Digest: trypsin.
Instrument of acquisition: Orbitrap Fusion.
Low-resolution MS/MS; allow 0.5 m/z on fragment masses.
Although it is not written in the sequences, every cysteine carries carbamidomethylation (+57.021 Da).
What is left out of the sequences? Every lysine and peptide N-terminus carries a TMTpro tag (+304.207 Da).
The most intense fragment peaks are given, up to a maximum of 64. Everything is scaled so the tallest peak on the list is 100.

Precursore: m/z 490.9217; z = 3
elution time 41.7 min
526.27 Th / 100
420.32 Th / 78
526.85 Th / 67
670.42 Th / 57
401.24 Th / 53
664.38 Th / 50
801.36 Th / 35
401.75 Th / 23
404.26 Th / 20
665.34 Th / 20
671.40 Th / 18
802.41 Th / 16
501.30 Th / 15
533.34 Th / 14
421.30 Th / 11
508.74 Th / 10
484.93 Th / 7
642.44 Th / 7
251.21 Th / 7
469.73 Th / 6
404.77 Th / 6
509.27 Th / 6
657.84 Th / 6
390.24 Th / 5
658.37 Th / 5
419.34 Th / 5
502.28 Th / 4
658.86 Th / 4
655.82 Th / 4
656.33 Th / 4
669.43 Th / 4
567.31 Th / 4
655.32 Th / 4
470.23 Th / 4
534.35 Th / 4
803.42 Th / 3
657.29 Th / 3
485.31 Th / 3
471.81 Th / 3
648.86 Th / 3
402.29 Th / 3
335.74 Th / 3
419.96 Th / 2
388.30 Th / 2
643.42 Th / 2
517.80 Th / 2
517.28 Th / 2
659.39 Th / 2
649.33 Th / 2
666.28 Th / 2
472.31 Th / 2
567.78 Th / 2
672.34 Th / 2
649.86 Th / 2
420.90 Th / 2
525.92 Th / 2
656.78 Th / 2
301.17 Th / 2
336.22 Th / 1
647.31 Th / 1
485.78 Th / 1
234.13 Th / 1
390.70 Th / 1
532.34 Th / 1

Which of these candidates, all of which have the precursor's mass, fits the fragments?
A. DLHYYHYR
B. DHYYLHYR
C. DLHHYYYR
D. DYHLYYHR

Best fit: C
How many b and y ions does each candidate match? 10 for A, 4 for B, 15 for C and 3 for D.

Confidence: 0.99
Peak annotations:
251.21 y3 2+
335.74 b3 2+
401.24 y5 2+
404.26 b4 2+
420.32 b1
469.73 y6 2+
501.30 y3
502.28 y3 13C
526.27 y7 2+
533.34 b2
534.35 b2 13C
567.31 b6 2+
642.44 a3
648.86 b7 2+
664.38 y4
665.34 y4 13C
670.42 b3
671.40 b3 13C
801.36 y5
802.41 y5 13C